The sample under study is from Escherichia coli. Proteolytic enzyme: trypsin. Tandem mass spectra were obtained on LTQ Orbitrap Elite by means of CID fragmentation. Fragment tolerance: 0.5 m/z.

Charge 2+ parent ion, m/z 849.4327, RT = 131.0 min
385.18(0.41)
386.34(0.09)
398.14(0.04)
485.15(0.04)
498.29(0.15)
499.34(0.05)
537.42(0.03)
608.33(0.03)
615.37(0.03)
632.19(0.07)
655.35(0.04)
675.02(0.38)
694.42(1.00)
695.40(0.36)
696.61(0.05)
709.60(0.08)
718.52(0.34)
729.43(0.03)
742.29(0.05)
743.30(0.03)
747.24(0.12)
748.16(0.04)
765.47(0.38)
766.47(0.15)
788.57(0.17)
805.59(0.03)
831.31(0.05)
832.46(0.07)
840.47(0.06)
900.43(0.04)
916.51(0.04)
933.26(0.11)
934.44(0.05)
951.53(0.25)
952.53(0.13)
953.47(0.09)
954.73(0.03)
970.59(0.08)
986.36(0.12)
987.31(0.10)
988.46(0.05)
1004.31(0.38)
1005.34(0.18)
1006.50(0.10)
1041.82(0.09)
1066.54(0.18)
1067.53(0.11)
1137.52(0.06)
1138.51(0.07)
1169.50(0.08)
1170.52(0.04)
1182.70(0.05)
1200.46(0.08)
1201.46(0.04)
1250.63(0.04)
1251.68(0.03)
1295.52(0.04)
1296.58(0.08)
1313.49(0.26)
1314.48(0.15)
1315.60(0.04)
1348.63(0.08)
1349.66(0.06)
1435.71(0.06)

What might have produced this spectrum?
MMSPNADWAPVLPIR, 99%

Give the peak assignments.
385.18: y(3), 498.29: y(4), 694.42: y(6), 765.47: y(7), 951.53: y(8), 1066.54: y(9), 1137.52: y(10), 1348.63: y(12), 675.02: y(12)++, 1435.71: y(13), 718.52: y(13)++, 632.19: b(6), 747.24: b(7), 933.26: b(8), 1004.31: b(9), 1200.46: b(11), 1313.49: b(12), 986.36: b(9)-H2O, 1295.52: b(12)-H2O, 1296.58: b(12)-NH3, 840.47: prec-H2O++, 386.34: y(3) isotope, 499.34: y(4) isotope, 695.40: y(6) isotope, 748.16: b(7) isotope, 766.47: y(7) isotope, 952.53: y(8) isotope, 1005.34: b(9) isotope, 1067.53: y(9) isotope, 1201.46: b(11) isotope, 1314.48: b(12) isotope, 1349.66: y(12) isotope

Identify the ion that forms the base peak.
The ion at m/z 694.42 is y(6), corresponding to the last 6 residues (PVLPIR), charge 1+.